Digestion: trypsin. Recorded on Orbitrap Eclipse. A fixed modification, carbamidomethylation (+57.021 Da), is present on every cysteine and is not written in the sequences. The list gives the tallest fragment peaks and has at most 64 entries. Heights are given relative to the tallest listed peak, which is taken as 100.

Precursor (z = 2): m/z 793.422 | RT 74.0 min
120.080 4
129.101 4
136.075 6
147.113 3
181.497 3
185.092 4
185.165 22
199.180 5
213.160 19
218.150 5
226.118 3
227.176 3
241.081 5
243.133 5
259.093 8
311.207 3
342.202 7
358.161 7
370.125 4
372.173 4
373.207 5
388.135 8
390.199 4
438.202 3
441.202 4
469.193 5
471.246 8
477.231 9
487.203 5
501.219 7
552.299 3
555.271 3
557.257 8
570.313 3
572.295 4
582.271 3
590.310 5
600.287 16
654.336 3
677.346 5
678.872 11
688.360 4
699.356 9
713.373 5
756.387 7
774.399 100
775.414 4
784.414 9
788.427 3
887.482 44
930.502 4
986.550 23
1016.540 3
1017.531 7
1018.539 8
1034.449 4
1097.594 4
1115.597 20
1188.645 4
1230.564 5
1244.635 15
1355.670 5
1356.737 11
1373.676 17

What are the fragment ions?
y1-H2O = 129.10, y1 = 147.11, internal-PS = 185.09, a2 = 185.17, b2 = 213.16, y2 = 218.15, internal-EE-H2O = 241.08, internal-LE = 243.13, internal-EE = 259.09, b3 = 342.20, internal-EEV = 358.16, internal-EEE-H2O = 370.13, internal-LEE = 372.17, internal-EEE = 388.14, y4 = 390.20, b4 = 471.25, y5 = 477.23, internal-EEEV = 487.20, internal-LEEE = 501.22, internal-PSLSGD = 557.26, a5 = 572.30, b5-H2O = 582.27, y6 = 590.31, b5 = 600.29, y7 = 677.35, b6 = 699.36, y8-H2O = 756.39, y8 = 774.40, precursor-H2O++ = 784.41, y9 = 887.48, y10 = 986.55, y11 = 1115.60, y12 = 1244.64, y13-H2O = 1355.67, y13 = 1373.68

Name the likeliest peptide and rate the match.
VLEEEVLPSLSGDAK
Confidence in the match: very strong
Next best: none close

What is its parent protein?
Trichohyalin (TGME49_225200, S8EXC3), residues 241 to 255.

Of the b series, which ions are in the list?
b2, b3, b4, b5 and b6.

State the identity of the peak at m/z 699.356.
m/z 699.356 is assigned as b6, that is, the first 6 residues (VLEEEV), charge 1+.

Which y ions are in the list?
y1, y2, y4, y5, y6, y7, y8, y9, y10, y11, y12 and y13.